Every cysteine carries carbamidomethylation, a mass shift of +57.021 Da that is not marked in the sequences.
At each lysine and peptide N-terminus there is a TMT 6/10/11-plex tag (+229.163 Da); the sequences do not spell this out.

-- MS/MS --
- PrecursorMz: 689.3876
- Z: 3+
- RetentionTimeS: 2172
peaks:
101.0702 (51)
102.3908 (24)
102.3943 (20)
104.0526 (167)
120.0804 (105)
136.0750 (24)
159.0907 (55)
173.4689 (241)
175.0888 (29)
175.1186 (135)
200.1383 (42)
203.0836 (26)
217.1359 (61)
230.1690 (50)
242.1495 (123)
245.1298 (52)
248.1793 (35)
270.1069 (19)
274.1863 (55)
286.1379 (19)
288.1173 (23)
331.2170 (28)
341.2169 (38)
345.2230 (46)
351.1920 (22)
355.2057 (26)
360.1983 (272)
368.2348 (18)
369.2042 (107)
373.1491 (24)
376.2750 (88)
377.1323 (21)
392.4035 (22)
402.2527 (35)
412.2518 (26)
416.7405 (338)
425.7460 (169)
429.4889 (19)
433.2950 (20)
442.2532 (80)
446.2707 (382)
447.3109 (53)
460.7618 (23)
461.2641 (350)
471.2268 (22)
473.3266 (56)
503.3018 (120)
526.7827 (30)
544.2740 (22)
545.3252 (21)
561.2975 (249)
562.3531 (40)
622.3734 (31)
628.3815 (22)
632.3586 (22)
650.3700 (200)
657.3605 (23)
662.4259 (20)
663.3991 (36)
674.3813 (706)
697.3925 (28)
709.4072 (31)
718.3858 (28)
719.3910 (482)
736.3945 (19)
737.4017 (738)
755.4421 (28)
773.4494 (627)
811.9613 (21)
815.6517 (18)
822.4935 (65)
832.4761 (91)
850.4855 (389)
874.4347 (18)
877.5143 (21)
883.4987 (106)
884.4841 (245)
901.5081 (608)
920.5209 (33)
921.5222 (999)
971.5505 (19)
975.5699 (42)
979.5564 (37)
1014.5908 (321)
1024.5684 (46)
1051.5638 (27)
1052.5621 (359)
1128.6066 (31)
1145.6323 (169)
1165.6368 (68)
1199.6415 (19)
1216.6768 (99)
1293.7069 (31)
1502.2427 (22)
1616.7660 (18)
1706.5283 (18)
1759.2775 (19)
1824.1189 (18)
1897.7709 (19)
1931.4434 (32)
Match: TATFSIAMLQVIDTAVR (0.99)
Chemical formula: C89[13C]4H157N22[15N]O27S | Calculated mass: 2065.1445 Da | Precursor mass error: -1.7 ppm | Backbone bonds with an ion: 16 of 16 | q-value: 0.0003 | From protein: RNA helicase (CTHT_0027620, G0S768) | Residues: 77-93 | Order not fixed by the main ion series: none
Matched peaks:
101.07 imm(Q)
104.05 imm(M)
120.08 imm(F)
175.09 internal AM-CO
175.12 y1
203.08 internal AM
217.14 internal ML-CO
230.17 cleaved tag
242.15 internal LQ
245.13 internal ML
270.11 internal DTA-H2O
274.19 y2
288.12 internal DTA
331.22 b1
341.22 internal LQV
345.22 y3
402.25 b2
442.25 y8-H2O^2
446.27 y4
503.30 b3
544.27 y5-NH3
561.30 y5
622.37 a4
632.36 b4-H2O
650.37 b4
657.36 y6-NH3
674.38 y6
709.41 a5
719.39 b5-H2O
737.40 b5
755.44 y7-H2O
773.45 y7
822.49 a6
832.48 b6-H2O
850.49 b6
883.50 y8-H2O
884.48 y8-NH3
901.51 y8
921.52 b7
1014.59 y9
1024.57 a8
1052.56 b8
1128.61 y10-NH3
1145.63 y10
1165.64 b9
1199.64 y11-NH3
1216.68 y11
1293.71 b10

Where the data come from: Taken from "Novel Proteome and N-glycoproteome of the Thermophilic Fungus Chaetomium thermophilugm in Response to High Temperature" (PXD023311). Organism(s): Thermochaetoides thermophila. The sample: strain: CGMCC 3.17990; material: mycelium; medium: CCM medium; time: 3 days growth; temperature: 30, 50 and 55 °C mixed in one TMT set; fraction: 13. Digested with trypsin. Fragmentation by HCD; spectra measured on Q Exactive Plus.